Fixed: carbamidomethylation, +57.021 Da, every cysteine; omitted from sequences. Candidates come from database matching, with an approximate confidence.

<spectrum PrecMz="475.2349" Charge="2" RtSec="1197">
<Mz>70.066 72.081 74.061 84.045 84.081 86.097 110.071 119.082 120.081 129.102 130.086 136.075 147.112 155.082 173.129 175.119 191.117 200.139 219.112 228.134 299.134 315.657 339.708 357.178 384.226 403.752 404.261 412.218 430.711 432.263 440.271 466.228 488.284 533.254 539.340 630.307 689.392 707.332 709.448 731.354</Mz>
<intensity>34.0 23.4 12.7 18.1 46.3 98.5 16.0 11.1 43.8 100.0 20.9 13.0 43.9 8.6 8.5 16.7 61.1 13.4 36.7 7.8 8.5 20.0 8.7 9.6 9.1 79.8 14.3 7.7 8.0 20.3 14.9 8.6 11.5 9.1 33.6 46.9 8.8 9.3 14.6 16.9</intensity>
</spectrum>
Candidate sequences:
  AFTPEQEK, probability 98%
Modifications: none | Elemental formula: C42H64N10O15 | Precursor error: -0.0 ppm | Share of listed intensity explained: 54% | Backbone bonds with an ion: 4 of 7 | Organism: Nasonia vitripennis | Residues whose order the peaks leave open: A1-F2, E5-E7
Peak identities: y1-H2O = 129.10, a2 = 191.12, y5 = 630.31, imm K-NH3 = 84.08, y1 = 147.11, imm F = 120.08, b2 = 219.11, imm P = 70.07, y1-NH3 = 130.09, y5++ = 315.66, imm E-H2O = 84.05, y6 = 731.35, imm T = 74.06, y6-H2O++ = 357.18, y4 = 533.25, precursor-H2O++ = 466.23, y7-H2O++ = 430.71

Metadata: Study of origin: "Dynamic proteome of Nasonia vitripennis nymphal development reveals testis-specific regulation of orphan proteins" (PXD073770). Sample species: Nasonia vitripennis. The peptides come from proteins digested with trypsin. The mass spectrometer used for acquisition was Q Exactive HF.